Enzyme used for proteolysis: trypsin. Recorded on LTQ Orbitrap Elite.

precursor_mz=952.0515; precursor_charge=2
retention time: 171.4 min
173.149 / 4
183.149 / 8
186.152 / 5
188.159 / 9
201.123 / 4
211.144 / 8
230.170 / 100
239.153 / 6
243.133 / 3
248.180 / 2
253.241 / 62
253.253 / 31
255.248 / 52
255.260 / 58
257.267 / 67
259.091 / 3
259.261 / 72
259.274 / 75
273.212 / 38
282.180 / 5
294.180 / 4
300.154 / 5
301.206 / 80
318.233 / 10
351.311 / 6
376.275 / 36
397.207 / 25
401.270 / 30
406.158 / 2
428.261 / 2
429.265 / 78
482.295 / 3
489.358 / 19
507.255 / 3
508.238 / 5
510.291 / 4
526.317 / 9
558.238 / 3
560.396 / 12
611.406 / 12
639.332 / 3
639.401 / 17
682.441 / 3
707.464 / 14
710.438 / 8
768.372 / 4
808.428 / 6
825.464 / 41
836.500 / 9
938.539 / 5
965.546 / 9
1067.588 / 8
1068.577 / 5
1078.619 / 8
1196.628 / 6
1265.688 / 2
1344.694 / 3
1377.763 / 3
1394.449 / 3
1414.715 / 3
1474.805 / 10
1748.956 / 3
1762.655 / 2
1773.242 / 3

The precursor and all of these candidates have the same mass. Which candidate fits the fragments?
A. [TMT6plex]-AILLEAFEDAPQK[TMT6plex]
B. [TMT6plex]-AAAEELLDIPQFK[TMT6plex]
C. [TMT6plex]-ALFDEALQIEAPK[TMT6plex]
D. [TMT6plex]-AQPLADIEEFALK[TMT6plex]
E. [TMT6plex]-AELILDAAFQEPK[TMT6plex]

D, i.e. [TMT6plex]-AQPLADIEEFALK[TMT6plex].

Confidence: 0.99
Peak labels: 376.28 y1+, 489.36 y2+, 560.40 y3+, 707.46 y4+, 836.50 y5+, 965.55 y6+, 301.21 b1+, 429.27 b2+, 526.32 b3+, 639.40 b4+, 710.44 b5+, 825.46 b6+, 938.54 b7+, 1067.59 b8+, 1196.63 b9+, 273.21 a1+, 401.27 a2+, 611.41 a4+, 682.44 a5+, 282.18 int(PLA), 300.15 int(LAD), 397.21 int(PLAD), 406.16 int(EEF), 510.29 int(PLADI), 639.33 int(PLADIE), 230.17 tag ion